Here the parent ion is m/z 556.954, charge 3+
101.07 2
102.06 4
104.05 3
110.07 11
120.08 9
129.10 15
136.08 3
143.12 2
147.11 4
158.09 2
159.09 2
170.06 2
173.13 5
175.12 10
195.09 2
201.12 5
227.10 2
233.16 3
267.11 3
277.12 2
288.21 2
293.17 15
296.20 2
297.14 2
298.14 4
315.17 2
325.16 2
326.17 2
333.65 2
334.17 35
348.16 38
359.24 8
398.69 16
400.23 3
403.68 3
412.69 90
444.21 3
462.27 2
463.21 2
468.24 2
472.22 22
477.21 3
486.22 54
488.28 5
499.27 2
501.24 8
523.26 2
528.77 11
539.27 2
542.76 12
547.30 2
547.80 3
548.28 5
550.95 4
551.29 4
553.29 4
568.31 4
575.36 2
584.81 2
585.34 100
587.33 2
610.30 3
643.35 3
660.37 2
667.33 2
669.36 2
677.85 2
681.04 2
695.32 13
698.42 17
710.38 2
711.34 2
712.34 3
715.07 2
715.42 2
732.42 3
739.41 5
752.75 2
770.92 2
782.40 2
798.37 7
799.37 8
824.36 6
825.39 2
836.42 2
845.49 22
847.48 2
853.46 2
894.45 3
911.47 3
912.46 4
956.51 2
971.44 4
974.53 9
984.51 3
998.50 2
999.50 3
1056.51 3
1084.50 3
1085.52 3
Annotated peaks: 175.12 is y1, 288.21 is y2, 359.24 is y3, 488.28 is y4, 585.34 is y5, 293.17 is y5++, 698.42 is y6, 845.49 is y7, 974.53 is y8, 584.81 is y10++, 677.85 is y12++, 158.09 is b3++, 501.24 is b5, 695.32 is b7, 348.16 is b7++, 824.36 is b8, 412.69 is b8++, 971.44 is b9, 486.22 is b9++, 1084.50 is b10, 542.76 is b10++, 568.31 is y5-NH3, 956.51 is y8-H2O, 547.30 is y9-H2O++, 403.68 is b8-H2O++, 477.21 is b9-H2O++, 667.33 is a7, 1056.51 is a10, 550.95 is prec-H2O+++, 195.09 is int(GH), 227.10 is int(PE), 267.11 is int(HE), 277.12 is int(EF), 298.14 is int(PEA), 102.06 is imm. E, 110.07 is imm. H, 120.08 is imm. F, 551.29 is prec-H2O+++ M+1
Peptide call: GTRADGHEFIPEAIR
How sure: 99%
PTMs: none
Matched intensity: 66%
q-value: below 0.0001
Organism: Akkermansia muciniphila
Precursor neutral mass: 1667.840 Da
Stretches of unproven order: G1-R3, A4-D5, G6-H7

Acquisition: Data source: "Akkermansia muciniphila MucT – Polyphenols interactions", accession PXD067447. Sample organism: Akkermansia muciniphila ATCC BAA-835. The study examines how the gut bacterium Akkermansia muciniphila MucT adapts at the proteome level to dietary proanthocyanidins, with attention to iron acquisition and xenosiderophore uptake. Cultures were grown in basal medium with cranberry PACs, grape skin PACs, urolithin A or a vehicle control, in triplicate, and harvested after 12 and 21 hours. Recorded for this sample: strain: MucT (ATCC BAA-835); material: cells; medium: basal medium; treatment: vehicle control; time: 12 h. Enzyme used for proteolysis: trypsin. Instrument used: Orbitrap Exploris 480. Fragmentation used: HCD.